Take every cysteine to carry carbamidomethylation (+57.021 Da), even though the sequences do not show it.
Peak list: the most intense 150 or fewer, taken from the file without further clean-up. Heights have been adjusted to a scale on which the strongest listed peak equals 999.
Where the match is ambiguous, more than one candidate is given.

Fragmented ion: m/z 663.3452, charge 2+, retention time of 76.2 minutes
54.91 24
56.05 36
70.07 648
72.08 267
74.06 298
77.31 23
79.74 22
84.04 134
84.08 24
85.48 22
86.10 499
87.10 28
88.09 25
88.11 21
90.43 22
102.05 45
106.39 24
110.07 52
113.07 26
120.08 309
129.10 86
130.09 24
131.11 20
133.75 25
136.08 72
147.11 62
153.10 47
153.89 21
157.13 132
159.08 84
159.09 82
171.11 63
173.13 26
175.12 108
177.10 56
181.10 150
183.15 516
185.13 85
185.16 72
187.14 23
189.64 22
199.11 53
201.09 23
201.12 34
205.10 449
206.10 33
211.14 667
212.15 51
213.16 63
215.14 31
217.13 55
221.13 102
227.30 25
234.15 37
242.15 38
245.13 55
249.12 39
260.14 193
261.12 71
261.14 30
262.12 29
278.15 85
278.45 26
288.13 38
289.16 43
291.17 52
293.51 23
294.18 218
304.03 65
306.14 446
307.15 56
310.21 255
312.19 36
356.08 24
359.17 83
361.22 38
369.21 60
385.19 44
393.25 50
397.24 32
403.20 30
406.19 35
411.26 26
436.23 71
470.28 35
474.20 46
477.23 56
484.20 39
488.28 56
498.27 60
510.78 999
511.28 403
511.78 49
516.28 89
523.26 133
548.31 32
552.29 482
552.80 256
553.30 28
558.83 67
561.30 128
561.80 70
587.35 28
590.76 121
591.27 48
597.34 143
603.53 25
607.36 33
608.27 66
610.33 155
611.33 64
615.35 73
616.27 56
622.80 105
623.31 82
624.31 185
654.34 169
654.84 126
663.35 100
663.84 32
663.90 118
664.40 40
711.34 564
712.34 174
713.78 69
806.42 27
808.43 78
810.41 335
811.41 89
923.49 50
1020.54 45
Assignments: 70.07 immonium P, 72.08 immonium V, 74.06 immonium T, 86.10 immonium L/I, 87.10 immonium L/I M+1, 120.08 immonium F, 159.08 int(GT), 171.11 int(TP-CO), 175.12 y1, 177.10 a2, 181.10 int(TP-H2O), 183.15 int(PI-CO), 185.16 int(IV-CO), 199.11 int(TP), 205.10 b2, 206.10 b2 M+1, 211.14 int(PI), 212.15 int(PI) M+1, 213.16 int(IV), 262.12 int(FN), 278.15 a3, 288.13 b3-H2O, 289.16 y2, 294.18 int(TPI-H2O), 306.14 b3, 307.15 b3 M+1, 310.21 int(PIV), 312.19 int(TPI), 369.21 int(GTPI), 385.19 b4-H2O, 397.24 int(PIVS), 403.20 b4, 411.26 int(TPIV), 436.23 y3, 488.28 a5, 498.27 b5-H2O, 510.78 y9++, 511.28 y9++ M+1, 511.78 y9++ M+2, 516.28 b5, 523.26 y4, 552.29 y10-H2O++, 552.80 y10-H2O++ M+1, 553.30 y10-H2O++ M+2, 561.30 y10++, 561.80 y10++ M+1, 587.35 a6, 597.34 b6-H2O, 615.35 b6, 624.31 y5, 654.34 precursor-H2O++, 654.84 precursor-H2O++ M+1, 663.35 precursor++, 711.34 y6, 712.34 y6 M+1, 810.41 y7, 811.41 y7 M+1, 923.49 y8, 1020.54 y9
First choice: FGTPIVSTSFNR [very strong, 99%]
Modifications: none; Calculated mass: 1324.6776 Da; Intensity explained: 74%; Protein's organism: Cryptococcus neoformans; Precursor neutral mass: 1324.676 Da
Probably co-isolated: QRPLDPTPFNDVMADGSK/3 at m/z 663.32, with 147.11 y1, 234.15 y2, 291.17 y3, 406.19 y4, 477.23 y5, 608.27 y6, 610.33 b5, 808.43 b7

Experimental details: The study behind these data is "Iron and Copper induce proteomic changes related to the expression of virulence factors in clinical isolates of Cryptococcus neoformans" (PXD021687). The analysed material came from Cryptococcus neoformans VNI. Conditions of this sample: strain: clinical isolate 2807 (VNI); material: cytoplasmic protein extract of yeast cells; medium: minimal medium. Proteins were proteolysed with trypsin. These spectra were measured on Q Exactive HF.